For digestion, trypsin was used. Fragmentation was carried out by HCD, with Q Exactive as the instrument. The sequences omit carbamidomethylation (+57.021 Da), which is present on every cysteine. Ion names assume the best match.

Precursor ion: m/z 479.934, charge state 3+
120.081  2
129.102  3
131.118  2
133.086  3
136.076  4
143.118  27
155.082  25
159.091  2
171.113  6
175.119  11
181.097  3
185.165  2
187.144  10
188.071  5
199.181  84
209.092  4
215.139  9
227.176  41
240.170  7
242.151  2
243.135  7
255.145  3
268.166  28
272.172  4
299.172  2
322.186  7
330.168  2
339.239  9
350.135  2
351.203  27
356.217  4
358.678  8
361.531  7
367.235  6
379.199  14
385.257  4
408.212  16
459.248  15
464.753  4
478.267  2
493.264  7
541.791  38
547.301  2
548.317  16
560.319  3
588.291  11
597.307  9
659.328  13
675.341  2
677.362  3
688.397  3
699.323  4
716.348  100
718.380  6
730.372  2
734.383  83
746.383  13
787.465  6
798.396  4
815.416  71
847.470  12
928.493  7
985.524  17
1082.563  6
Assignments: 175.12 y1, 322.19 y2, 459.25 y3, 588.29 y4, 659.33 y5, 330.17 y5^2+, 716.35 y6, 358.68 y6^2+, 815.42 y7, 408.21 y7^2+, 928.49 y8, 464.75 y8^2+, 985.52 y9, 493.26 y9^2+, 541.79 y10^2+, 361.53 y10^3+, 227.18 b2, 356.22 b3, 699.32 y6-17, 798.40 y7-17, 597.31 y11-18^2+, 199.18 a2, 143.12 int(GI-28), 155.08 int(PG), 171.11 int(GI), 215.14 int(LE-28), 243.14 int(LE), 268.17 int(PGI), 367.24 int(PGIV), 120.08 imm(F)
First choice: ILEPGIVGAEHFR, probability 99%
Molecular formula: C66H104N18O18
Backbone bonds with an ion: 11 of 12
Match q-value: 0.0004
Order taken from the database: none